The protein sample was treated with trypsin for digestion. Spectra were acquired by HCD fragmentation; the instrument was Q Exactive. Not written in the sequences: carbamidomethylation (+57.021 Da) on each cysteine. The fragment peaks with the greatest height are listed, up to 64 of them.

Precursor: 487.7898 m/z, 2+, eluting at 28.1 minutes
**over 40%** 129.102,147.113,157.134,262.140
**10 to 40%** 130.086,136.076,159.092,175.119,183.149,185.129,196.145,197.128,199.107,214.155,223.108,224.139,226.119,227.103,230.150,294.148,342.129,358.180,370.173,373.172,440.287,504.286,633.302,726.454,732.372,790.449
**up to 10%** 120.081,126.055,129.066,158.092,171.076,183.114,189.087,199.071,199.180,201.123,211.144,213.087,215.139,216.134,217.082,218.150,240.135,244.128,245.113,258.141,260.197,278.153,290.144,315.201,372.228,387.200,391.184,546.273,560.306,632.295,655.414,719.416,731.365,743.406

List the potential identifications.
AIASKPIM(+15.99)K
ID confidence: high

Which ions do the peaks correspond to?
129.102 y1-18
130.086 y1-17
147.113 y1
157.134 a2
185.129 b2
230.150 y2-64
294.148 y2
358.180 internal PIM(+15.99)
440.287 y4-64
504.286 y4
655.414 y6-64
719.416 y6
726.454 y7-64
790.449 y7

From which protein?
Aminopeptidase (TDE_2337, Q73K83), residues 124 to 132.